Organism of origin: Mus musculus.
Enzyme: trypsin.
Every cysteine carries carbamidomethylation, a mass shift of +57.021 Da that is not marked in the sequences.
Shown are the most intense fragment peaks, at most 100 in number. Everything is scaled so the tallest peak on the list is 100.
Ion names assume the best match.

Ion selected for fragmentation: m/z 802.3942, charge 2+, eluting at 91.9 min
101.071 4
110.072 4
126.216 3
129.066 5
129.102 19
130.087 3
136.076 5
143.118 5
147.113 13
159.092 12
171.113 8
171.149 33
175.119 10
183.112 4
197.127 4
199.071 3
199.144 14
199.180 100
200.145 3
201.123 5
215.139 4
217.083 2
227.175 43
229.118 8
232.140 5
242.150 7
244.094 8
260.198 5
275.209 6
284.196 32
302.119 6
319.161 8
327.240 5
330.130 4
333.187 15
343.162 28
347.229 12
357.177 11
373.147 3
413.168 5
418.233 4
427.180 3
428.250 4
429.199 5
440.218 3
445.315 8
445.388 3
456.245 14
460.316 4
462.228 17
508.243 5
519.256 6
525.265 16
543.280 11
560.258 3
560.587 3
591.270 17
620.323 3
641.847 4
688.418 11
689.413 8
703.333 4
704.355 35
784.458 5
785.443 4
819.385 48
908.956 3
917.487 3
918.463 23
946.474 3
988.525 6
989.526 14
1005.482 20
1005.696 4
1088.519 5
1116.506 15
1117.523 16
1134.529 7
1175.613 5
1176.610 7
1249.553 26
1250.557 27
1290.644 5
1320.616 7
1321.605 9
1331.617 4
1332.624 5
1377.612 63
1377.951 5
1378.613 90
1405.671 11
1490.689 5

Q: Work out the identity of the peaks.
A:
175.12	y1 +R
232.14	y2 +G
333.19	y3 +T
462.23	y4 +E
591.27	y5 +E
704.36	y6 +L
819.39	y7 +D
918.46	y8 +V
1005.48	y9 +S
1134.53	y10 +T[Formyl]
1249.55	y11 +D
1377.61	y13 +GA
1490.69	y14 +L
227.18	b2 +IL
284.20	b3 +G
1116.51	y10-H2O
199.18	a2
101.07	int(GA-CO)
129.07	int(GA)
143.12	int(LG-CO)
171.11	int(LG)
199.07	int(T[Formyl]S-H2O)
201.12	int(DL-CO)
217.08	int(T[Formyl]S)
229.12	int(DL)
242.15	int(LGA)
244.09	int(GAD)
357.18	int(LGAD)
1250.56	y11 isotope
1378.61	y13 isotope

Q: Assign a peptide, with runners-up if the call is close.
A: ILGADT[Formyl]SVDLEETGR (fairly confident)

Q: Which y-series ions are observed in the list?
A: y1, y2, y3, y4, y5, y6, y7, y8, y9, y10, y11, y13 and y14.

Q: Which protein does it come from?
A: ATP synthase F(1) complex subunit alpha, mitochondrial (Atp5f1a, Q03265), residues 59 to 73.

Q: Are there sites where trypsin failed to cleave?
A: Missed sites: 0.